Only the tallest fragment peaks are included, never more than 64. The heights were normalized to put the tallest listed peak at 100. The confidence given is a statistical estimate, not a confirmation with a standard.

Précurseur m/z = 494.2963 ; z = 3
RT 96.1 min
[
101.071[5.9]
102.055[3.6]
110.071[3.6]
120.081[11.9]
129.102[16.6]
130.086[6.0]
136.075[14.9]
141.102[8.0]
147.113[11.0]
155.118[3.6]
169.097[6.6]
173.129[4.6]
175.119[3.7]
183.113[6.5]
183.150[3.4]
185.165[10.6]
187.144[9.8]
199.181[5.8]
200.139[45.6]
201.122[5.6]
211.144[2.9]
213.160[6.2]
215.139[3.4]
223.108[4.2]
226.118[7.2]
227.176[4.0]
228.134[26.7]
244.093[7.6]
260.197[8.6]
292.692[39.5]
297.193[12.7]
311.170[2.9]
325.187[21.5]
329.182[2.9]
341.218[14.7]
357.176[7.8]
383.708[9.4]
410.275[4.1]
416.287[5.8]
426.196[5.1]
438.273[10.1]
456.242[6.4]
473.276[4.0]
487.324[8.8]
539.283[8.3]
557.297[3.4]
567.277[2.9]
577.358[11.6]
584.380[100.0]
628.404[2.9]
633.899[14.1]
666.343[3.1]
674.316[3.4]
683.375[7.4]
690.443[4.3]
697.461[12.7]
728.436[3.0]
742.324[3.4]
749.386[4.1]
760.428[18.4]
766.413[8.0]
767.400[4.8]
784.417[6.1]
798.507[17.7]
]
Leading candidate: NLIDQVTIPAGVLK (confident)
Molecular formula: C67H117N17O20
Precursor error: +0.7 ppm
Explained intensity: 76%
Protein's organism: Bacteroides intestinalis
Peak annotations: y6 = 584.380; a2 = 200.139; y6²⁺ = 292.692; b2 = 228.134; int(PAGV) = 325.187; y8 = 798.507; y1-H2O = 129.102; b3 = 341.218; y7 = 697.461; y1 = 147.113; int(VL-CO) = 185.165; int(PAGVL) = 438.273; int(TI-CO) = 187.144; y5 = 487.324; y2 = 260.197; b7-H2O = 766.413; int(PA-CO) = 141.102; int(IDQ) = 357.176; int(DQ) = 244.093; b6 = 683.375; int(PAG) = 226.118; int(PA) = 169.097; int(VT-H2O) = 183.113; b4 = 456.242; int(VL) = 213.160; b7 = 784.417; y1-NH3 = 130.086; imm. Q = 101.071; int(LI-CO) = 199.181; y4 = 416.287; int(VT) = 201.122; b7-NH3 = 767.400; int(VT-CO) = 173.129; int(LI) = 227.176; int(IP-CO) = 183.150; int(TI) = 215.139; b6-NH3 = 666.343; b5-NH3 = 567.277; int(IP) = 211.144; int(QVT) = 329.182; int(QVT-H2O) = 311.170

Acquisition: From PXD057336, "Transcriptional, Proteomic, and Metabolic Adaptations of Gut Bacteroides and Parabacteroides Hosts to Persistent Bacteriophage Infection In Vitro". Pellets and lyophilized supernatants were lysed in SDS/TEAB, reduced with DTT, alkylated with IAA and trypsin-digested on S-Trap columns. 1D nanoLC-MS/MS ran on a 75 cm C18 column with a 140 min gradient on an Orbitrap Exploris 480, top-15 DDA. Digest: trypsin. Instrument: Orbitrap Exploris 480; fragmentation: HCD.